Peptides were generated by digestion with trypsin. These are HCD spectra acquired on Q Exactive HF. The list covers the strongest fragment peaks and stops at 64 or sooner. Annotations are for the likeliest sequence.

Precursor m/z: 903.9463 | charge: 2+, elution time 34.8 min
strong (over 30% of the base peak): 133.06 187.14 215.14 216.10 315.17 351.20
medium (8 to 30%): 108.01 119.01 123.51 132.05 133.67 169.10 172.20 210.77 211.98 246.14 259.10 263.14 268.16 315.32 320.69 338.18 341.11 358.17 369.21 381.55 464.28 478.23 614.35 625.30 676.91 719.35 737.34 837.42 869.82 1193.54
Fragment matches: 133.06 = y1 +N, 246.14 = y2 +I, 614.35 = y6, 216.10 = b2 +SQ, 315.17 = b3 +V, 478.23 = b4 +Y, 737.34 = b7 +STA, 1193.54 = b11, 268.16 = internal PAV, 369.21 = internal PAVT
Ranked matches: {"SQVYSTAVDNQPAVTIN": "90%"}
Elemental formula: C77H123N21O29; Calculated monoisotopic mass: 1805.8796 Da; Error: -0.8 ppm; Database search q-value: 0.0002; Order not shown by the fragments: S1-Q2, S5-A7, V8-Q11, P12-T15